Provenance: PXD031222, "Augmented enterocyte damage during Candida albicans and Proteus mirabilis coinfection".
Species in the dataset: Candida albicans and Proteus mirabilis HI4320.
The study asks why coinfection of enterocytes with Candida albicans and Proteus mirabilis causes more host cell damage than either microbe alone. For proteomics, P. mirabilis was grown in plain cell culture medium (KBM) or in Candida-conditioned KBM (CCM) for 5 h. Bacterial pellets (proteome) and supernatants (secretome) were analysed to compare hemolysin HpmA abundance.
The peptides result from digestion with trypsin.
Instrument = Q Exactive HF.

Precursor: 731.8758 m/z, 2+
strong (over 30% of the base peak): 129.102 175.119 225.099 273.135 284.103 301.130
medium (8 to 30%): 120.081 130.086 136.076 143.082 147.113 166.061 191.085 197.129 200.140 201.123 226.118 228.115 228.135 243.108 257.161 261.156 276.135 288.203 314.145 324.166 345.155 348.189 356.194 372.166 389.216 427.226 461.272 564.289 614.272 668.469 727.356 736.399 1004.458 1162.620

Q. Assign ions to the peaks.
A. 147.113 (y1 +K); 261.156 (y2 +N); 348.189 (y3 +S); 461.272 (y4 +L); 736.399 (y6 +FQ); 1162.620 (y10); 301.130 (b2 +YH); 372.166 (b3 +A); 614.272 (b5 +NQ); 727.356 (b6 +L); 129.102 (y1-H2O); 130.086 (y1-NH3); 273.135 (a2); 201.123 (internal LS); 243.108 (internal NQ); 276.135 (internal FQ); 314.145 (internal ANQ); 356.194 (internal NQL); 389.216 (internal QLF); 120.081 (imm F); 136.076 (imm Y)

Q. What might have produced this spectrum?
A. YHANQLFQLSNK (confidence 99%)

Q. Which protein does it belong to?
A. Phosphotransferase RcsD (rsbA, B4EZ26, Proteus mirabilis), residues 62 to 73.

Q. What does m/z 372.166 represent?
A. Assignment for m/z 372.166: b3, i.e. the first 3 residues (YHA), charge 1+.

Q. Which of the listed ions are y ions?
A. y1, y2, y3, y4, y6 and y10.